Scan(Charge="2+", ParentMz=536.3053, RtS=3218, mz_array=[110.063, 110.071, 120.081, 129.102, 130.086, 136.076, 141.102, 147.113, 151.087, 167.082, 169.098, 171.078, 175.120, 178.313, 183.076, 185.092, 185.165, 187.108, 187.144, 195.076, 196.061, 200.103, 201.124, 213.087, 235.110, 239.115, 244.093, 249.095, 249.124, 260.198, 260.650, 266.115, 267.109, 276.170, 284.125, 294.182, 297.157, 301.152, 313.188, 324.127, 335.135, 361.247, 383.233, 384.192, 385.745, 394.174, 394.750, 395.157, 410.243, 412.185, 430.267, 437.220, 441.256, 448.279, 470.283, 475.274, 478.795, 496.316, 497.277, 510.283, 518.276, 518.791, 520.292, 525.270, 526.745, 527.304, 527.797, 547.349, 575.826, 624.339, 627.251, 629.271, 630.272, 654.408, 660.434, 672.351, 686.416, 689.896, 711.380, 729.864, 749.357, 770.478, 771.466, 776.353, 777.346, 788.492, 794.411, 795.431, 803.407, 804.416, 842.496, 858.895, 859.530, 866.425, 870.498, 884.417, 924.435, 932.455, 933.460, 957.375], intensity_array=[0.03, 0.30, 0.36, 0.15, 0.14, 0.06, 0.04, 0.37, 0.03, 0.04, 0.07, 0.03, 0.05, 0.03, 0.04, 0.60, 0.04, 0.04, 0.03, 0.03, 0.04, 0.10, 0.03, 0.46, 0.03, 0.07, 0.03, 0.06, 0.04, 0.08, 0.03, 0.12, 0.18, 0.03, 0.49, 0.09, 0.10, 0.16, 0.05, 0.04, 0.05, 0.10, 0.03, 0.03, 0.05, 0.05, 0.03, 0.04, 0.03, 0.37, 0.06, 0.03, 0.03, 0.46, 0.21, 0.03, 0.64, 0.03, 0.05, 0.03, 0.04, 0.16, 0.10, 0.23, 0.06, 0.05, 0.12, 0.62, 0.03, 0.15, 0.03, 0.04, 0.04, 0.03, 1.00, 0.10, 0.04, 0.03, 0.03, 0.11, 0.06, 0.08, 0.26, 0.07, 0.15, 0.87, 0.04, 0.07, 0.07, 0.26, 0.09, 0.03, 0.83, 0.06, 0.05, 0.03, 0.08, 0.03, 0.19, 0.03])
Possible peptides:
* DPAQLVSTIK	99%
Mods: none | Chemical formula: C47H82N12O16 | Monoisotopic mass: 1070.5972 Da | Bonds covered: 9 of 9
Marked peaks:
| m/z | ion |
|---|---|
| 660.434 | y6 |
| 788.492 | y7 |
| 859.530 | y8 |
| 478.795 | y9^2+ |
| 547.349 | y5 |
| 185.092 | a2 |
| 284.125 | b3 |
| 213.087 | b2 |
| 448.279 | y4 |
| 147.113 | y1 |
| 412.185 | b4 |
| 771.466 | y7-17 |
| 525.270 | b5 |
| 470.283 | y9-17^2+ |
| 624.339 | b6 |
| 129.102 | y1-18 |
| 130.086 | y1-17 |
| 266.115 | b3-18 |
| 527.797 | parent-17^2+ |
| 297.157 | PAQ internal |
| 361.247 | y3 |
| 200.103 | AQ internal |
| 842.496 | y8-17 |
| 770.478 | y7-18 |
| 260.198 | y2 |
| 169.098 | PA internal |
| 430.267 | y8^2+ |
| 385.745 | y7-18^2+ |
| 394.174 | b4-18 |
| 497.277 | a5 |
| 313.188 | AQL internal |
| 527.304 | parent-18^2+ |
| 141.102 | PA-28 internal |
| 794.411 | b8-18 |
| 395.157 | b4-17 |
| 187.108 | VS internal |
| 195.076 | b2-18 |
| 384.192 | a4 |
| 410.243 | PAQL internal |
| 394.750 | y7^2+ |

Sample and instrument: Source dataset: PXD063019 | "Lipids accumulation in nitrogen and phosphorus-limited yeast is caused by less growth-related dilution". The study covers Yarrowia lipolytica and Rhodotorula toruloides. Sample details: strain: IFO0880; material: cells; method: label-free data-dependent acquisition, Orbitrap Fusion Lumos. Protease: trypsin. The experiment used HCD for fragmentation.